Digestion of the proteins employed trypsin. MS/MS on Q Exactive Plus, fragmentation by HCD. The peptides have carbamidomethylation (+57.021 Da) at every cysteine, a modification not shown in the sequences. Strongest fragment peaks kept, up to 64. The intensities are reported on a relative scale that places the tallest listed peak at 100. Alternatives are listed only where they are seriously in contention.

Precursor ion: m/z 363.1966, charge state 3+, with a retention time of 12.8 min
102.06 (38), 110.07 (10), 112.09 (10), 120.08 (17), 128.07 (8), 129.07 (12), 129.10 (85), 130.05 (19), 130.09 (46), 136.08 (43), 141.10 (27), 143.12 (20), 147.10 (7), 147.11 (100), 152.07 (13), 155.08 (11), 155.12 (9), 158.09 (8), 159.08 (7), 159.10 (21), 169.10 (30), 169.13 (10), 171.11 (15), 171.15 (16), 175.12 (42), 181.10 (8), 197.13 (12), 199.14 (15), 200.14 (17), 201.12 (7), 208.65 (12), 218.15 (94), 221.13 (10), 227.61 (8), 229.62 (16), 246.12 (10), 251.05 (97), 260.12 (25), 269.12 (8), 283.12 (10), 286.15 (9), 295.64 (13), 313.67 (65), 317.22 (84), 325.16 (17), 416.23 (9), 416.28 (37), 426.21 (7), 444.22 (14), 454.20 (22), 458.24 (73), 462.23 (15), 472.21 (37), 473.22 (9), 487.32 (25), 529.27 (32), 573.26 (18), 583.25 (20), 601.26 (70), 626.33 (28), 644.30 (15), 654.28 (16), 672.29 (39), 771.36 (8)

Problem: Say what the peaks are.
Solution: {"y1 +K": 147.11, "y2 +A": 218.15, "y3 +V": 317.22, "y4 +V": 416.28, "y4(2+)": 208.65, "y5 +A": 487.32, "b2 +ER": 286.15, "b4 +GE": 472.21, "b5 +E": 601.26, "b6 +A": 672.29, "b7 +V": 771.36, "y1-H2O": 129.10, "y1-NH3": 130.09, "y2-H2O": 200.14, "y2-NH3": 201.12, "b2-NH3": 269.12, "b3-H2O": 325.16, "b4-H2O": 454.20, "b4-H2O(2+)": 227.61, "b5-H2O": 583.25, "b6-H2O": 654.28, "b9-H2O(2+)": 462.23, "a1": 102.06, "a4": 444.22, "a5": 573.26, "a6": 644.30, "internal-AV-CO": 143.12, "internal-AV": 171.11, "internal-VV-CO": 171.15, "internal-VV": 199.14, "imm. R-NH3": 112.09}

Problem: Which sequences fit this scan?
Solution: ERGEEAVVAK - 99%

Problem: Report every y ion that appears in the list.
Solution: y1, y2, y3, y4 and y5.